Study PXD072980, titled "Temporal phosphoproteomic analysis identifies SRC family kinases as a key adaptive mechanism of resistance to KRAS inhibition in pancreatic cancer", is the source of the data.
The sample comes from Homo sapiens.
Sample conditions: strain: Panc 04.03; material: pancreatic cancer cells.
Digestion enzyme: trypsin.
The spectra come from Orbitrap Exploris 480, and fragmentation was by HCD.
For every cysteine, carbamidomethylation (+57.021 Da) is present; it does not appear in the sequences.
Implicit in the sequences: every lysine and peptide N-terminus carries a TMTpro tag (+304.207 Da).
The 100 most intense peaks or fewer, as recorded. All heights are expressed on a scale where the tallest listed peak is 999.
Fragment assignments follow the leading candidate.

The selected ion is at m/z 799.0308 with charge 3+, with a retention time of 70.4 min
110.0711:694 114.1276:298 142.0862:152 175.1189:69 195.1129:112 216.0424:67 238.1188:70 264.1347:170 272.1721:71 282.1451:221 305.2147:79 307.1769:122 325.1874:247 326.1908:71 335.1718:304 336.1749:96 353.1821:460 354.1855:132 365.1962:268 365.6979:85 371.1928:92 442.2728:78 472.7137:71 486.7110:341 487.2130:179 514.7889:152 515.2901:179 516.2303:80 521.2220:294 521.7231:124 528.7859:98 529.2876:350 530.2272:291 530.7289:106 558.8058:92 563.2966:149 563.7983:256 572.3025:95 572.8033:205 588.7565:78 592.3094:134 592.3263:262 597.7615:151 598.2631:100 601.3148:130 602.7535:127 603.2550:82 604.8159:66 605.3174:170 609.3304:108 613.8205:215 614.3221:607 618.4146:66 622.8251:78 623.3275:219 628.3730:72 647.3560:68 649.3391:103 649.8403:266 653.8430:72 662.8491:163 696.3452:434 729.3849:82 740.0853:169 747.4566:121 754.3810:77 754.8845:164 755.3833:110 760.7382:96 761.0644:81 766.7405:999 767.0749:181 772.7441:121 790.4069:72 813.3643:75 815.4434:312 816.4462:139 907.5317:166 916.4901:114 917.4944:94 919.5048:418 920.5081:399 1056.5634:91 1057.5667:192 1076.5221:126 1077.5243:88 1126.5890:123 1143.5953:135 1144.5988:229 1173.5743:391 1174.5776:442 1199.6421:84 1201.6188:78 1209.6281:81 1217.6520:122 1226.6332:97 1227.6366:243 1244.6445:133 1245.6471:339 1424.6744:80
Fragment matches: y1 (175.1189), y2 (272.1721), y7 (815.4434), y8 (916.4901), y9 (1076.5221), y10 (1173.5743), b3 (592.3263), b4 (729.3849), b4++ (365.1962), b5++ (486.7110), b6++ (530.2272), b6-H2O++ (521.2220), b7-H2O++ (602.7535), imm. H (110.0711), imm. Y(ph) (216.0424), tag ion (305.2147), b4++ M+1 (365.6979), b5++ M+1 (487.2130), b6-H2O++ M+1 (521.7231), b6++ M+1 (530.7289), b7-H2O++ M+1 (603.2550), y7 M+1 (816.4462), y8 M+1 (917.4944), y9 M+1 (1077.5243), y10 M+1 (1174.5776)
ID: GTEHY[Phospho]SYPCTPTTMLPR - very strong
PTMs: phosphorylation on Y5; Elemental formula: C95[13C]7H157N24[15N]2O34PS2; Calculated monoisotopic mass: 2394.0710 Da; Mass error: -0.2 ppm; Intensity explained: 28%; Protein's organism: Homo sapiens; Residues whose order the peaks leave open: G1-E3, P11-L15